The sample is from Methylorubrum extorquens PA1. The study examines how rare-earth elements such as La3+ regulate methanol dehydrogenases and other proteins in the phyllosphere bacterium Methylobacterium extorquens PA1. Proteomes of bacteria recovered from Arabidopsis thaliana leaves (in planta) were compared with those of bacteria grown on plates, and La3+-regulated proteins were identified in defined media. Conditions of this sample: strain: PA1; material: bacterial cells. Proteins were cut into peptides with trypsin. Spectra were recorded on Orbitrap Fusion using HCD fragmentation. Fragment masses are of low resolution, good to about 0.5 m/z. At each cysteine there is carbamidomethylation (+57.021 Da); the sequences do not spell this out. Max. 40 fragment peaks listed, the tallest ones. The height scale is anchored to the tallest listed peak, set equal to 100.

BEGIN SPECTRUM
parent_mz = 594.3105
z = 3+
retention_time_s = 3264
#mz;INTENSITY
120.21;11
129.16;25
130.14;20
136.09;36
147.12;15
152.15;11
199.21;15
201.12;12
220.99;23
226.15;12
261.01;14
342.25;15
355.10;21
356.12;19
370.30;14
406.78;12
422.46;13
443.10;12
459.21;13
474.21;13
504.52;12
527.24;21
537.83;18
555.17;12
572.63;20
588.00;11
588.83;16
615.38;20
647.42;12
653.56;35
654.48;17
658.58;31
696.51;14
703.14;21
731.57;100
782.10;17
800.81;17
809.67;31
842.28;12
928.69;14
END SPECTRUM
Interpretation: YGVGVGRPGFTWSGVNK
Chance of being right: 99%
Elemental formula: C82H121N23O22 | Monoisotopic mass: 1779.9057 Da | Explained intensity: 38% | Order taken from the database: G6-G9, F10-V15
Assigned peaks: 147.12 y1, 261.01 y2, 653.56 y12++, 703.14 y13++, 731.57 y14++, 809.67 y16++, 220.99 b2, 422.46 b9++, 120.21 Imm-F, 136.09 Imm-Y